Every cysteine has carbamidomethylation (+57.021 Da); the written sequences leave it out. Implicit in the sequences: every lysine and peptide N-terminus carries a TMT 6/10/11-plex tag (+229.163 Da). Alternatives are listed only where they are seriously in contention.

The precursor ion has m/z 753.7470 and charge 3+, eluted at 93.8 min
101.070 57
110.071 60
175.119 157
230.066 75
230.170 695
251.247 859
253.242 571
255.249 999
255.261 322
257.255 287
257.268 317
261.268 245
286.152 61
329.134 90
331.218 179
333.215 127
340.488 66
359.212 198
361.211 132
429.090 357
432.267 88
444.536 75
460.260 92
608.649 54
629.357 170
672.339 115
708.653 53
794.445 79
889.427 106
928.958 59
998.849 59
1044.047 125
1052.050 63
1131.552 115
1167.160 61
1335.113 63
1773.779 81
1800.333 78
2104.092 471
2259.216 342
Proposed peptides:
1. ETPDKVELSQEELQR | 0.99
Mods: only the fixed ones; Monoisotopic mass: 2258.2160 Da; Mass error: +1.4 ppm; Explained intensity: 29%; Bonds covered: 6 of 14; Organism: Cyprinodon variegatus; Order not shown by the fragments: P3-D4, K5-V6, L8-Q14
Marked peaks:
mz,ion
101.070,Imm-Q
175.119,y1
230.170,whole tag
286.152,y2-NH3
331.218,a1
359.212,b1
432.267,a2
460.260,b2
629.357,b7++
672.339,b4
794.445,y11++
1131.552,y9
2259.216,precursor

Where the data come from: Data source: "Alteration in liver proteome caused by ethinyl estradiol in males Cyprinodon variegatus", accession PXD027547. The sample comes from Cyprinodon variegatus. Sample details: run type: fraction series; material: liver; sex: male; TMT mix: 5 ethinyl estradiol 100 ng/L pools and 5 solvent control (DMSO) pools; time: 7 days exposure. Protease used: trypsin. Instrument used: LTQ Orbitrap Elite.